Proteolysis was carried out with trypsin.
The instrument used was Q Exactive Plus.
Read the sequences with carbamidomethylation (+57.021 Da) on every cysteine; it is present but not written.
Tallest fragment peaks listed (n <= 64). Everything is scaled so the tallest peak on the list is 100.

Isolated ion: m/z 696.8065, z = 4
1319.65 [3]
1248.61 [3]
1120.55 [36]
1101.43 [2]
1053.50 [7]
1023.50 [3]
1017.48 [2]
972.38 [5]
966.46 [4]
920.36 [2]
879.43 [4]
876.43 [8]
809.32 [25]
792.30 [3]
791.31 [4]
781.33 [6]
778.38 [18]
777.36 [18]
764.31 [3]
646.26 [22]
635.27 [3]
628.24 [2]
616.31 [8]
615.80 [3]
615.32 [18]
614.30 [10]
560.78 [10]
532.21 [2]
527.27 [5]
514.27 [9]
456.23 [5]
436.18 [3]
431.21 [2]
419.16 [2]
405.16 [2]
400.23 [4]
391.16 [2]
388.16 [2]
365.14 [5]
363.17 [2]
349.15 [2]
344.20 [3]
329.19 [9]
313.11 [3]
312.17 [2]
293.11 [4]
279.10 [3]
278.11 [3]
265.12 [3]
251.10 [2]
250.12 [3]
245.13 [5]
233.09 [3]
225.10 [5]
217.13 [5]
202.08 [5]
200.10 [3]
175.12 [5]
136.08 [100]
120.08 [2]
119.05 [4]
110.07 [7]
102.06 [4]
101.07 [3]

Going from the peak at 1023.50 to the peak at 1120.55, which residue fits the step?
The residue matching the gap of 97.05 is proline (P), residue mass 97.05.

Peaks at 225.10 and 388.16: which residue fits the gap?
The step is 163.06; tyrosine (Y) has residue mass 163.06 and matches it.

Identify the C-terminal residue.
Arginine, R.

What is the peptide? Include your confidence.
HSYSGNYYESNYAQPFVYSAGSHR, 99%

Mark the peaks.
101.07 → imm Q
102.06 → imm E
110.07 → imm H
120.08 → imm F
136.08 → imm Y
175.12 → y1+
200.10 → internal-AQ
202.08 → internal-SN
217.13 → internal-PF-CO
225.10 → b2+
233.09 → internal-SY-H2O
245.13 → internal-PF
250.12 → internal-NY-CO
251.10 → internal-SY
265.12 → internal-YE-CO
278.11 → internal-NY
293.11 → internal-YE
344.20 → internal-PFV
349.15 → internal-NYA
363.17 → internal-YAQ
365.14 → internal-SNY
388.16 → b3+
405.16 → b7++
436.18 → internal-SNYA
456.23 → y4+
527.27 → y5+
532.21 → b5+
560.78 → y10++
614.30 → y6+
615.80 → y11-H2O++
628.24 → b6-H2O+
646.26 → b6+
777.36 → y7+
781.33 → a7+
791.31 → b7-H2O+
792.30 → b7-NH3+
809.32 → b7+
876.43 → y8+
972.38 → b8+
1023.50 → y9+
1101.43 → b9+
1120.55 → y10+
1248.61 → y11+
1319.65 → y12+

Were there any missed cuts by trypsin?
Missed cleavages: none.

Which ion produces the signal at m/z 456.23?
What appears at m/z 456.23 is y4+, namely the last 4 residues (GSHR), charge 1+.

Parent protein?
AAEL006138-PA (AaeL_AAEL006138, A0A1S4FCW2), residues 1411 to 1434.